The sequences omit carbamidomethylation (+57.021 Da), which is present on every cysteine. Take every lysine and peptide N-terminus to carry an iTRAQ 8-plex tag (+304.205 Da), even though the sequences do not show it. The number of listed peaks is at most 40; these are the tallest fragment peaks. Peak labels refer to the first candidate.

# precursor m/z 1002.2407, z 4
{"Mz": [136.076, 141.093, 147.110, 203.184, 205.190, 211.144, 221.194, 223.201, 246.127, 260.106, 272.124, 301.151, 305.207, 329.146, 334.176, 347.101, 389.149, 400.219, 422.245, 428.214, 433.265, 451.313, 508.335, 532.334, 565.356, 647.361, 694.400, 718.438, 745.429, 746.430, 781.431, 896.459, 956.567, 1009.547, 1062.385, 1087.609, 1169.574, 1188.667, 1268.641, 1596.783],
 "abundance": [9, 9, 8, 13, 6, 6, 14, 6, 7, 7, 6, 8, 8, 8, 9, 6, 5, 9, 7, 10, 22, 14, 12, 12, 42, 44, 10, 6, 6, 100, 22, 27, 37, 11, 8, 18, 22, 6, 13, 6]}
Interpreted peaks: 746.43 (b4), 647.36 (b3), 565.36 (y3), 956.57 (b6), 896.46 (y6), 433.27 (b1), 781.43 (y5), 1169.57 (y8), 1087.61 (b7), 451.31 (y1), 1268.64 (y9), 532.33 (b2), 508.34 (y2), 1009.55 (y7), 694.40 (y4), 136.08 (imm Y), 334.18 (AVY internal), 329.15 (VGN[Deamidated]G internal), 260.11 (VC internal), 1188.67 (b8), 718.44 (a4), 1596.78 (y13), 211.14 (PI internal), 272.12 (VGN[Deamidated] internal), 389.15 (CID internal)
Assignment: QVDVPIMTNDDCNAVYGIVGN[Deamidated]GVVCIDSEGGK at M+1
Assignment confidence: tentative, 50%
Next best: QVDVPIMTNDDCN[Deamidated]AVYGIVGN[Deamidated]GVVCIDSEGGK - doubtful, 15%; QVDVPIMTN[Deamidated]DDCNAVYGIVGN[Deamidated]GVVCIDSEGGK - doubtful, 10%; QVDVPIMTNDDCDAVYGIVGNGVVCIDSEGGK at M+1 - doubtful, 5%

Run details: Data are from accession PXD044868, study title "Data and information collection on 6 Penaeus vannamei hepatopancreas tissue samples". The sample analysed here came from Penaeus vannamei. Recorded for this sample: material: hepatopancreas; treatment: white spot syndrome virus infection; time: 12 h post infection. Cleavage enzyme: trypsin. Measured on Q Exactive HF.